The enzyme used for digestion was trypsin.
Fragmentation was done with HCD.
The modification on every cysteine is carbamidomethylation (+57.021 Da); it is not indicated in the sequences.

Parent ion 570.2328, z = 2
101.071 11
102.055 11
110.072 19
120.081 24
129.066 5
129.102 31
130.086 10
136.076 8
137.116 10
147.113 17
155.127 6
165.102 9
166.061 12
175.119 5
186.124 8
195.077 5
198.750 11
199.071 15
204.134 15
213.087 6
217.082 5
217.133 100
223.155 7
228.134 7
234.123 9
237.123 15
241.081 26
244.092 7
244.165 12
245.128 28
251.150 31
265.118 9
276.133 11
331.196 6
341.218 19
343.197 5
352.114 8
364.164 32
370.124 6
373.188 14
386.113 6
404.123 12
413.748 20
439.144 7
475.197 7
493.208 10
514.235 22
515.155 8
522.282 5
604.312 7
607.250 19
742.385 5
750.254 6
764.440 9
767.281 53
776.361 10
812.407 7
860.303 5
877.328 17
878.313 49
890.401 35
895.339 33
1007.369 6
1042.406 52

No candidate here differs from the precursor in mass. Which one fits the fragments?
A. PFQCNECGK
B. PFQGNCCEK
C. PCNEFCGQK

Answer: A
Matched b and y ions stand at 10 for A, 6 for B and 2 for C.

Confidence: 99%
Fragment matches:
* 101.071 = Q immonium
* 102.055 = E immonium
* 120.081 = F immonium
* 129.102 = y(1)-18
* 130.086 = y(1)-17
* 147.113 = y(1)
* 186.124 = y(2)-18
* 204.134 = y(2)
* 217.133 = a(2)
* 244.092 = internal NE
* 245.128 = b(2)
* 276.133 = internal FQ
* 364.164 = y(3)
* 373.188 = b(3)
* 386.113 = internal CNE-18
* 404.123 = internal CNE
* 475.197 = y(4)-18
* 493.208 = y(4)
* 607.250 = y(5)
* 750.254 = y(6)-17
* 767.281 = y(6)
* 877.328 = y(7)-18
* 878.313 = y(7)-17
* 895.339 = y(7)
* 1042.406 = y(8)